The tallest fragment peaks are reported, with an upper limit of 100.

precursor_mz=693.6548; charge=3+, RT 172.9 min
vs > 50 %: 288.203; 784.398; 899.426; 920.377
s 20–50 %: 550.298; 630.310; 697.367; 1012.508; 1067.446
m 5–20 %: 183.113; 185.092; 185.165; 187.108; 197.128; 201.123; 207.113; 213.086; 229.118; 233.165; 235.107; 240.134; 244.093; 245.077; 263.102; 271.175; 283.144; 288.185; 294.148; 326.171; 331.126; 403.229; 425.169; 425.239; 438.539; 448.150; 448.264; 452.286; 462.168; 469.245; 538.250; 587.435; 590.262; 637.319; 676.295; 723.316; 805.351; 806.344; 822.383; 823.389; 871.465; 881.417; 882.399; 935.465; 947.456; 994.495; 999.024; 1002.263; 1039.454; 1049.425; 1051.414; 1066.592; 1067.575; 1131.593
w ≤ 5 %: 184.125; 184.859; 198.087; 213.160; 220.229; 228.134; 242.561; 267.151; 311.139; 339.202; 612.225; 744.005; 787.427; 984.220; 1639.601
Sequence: KSMNESQDFLDSFFDLR (0.99)
Modified residues: none | Precursor mass error: +0.5 ppm | Share of listed intensity explained: 61% | Cleavages seen: 10 of 16 | Protein: ExbB/TolQ family protein (CT0633, Q8KEQ3) | Location: 47-63 | Measured neutral mass: 2077.943 Da | Residues the ladder does not order: K1-E5, S6-Q7, L16-R17
Ion assignments:
* 288.203 = y2
* 403.229 = y3
* 550.298 = y4
* 697.367 = y5
* 784.398 = y6
* 899.426 = y7
* 1012.508 = y8
* 590.262 = b5
* 805.351 = b7
* 920.377 = b8
* 1067.446 = b9
* 271.175 = y2-NH3
* 881.417 = y7-H2O
* 882.399 = y7-NH3
* 994.495 = y8-H2O
* 1039.454 = a9
* 201.123 = internal LD-CO
* 207.113 = internal SF-CO
* 229.118 = internal LD
* 235.107 = internal SF
* 244.093 = internal NE
* 263.102 = internal DF
* 331.126 = internal NES
* 462.168 = internal SMNE

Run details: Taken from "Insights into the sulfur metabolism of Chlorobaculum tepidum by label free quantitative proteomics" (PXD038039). The sample was obtained from Chlorobaculum tepidum TLS. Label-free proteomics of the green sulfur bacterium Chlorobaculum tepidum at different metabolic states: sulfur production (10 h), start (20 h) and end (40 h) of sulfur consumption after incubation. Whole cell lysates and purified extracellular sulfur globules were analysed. Sample conditions: material: whole cell lysate; time: 40 hours post incubation. Peptides were produced with trypsin as the protease. Fragmentation was carried out by HCD.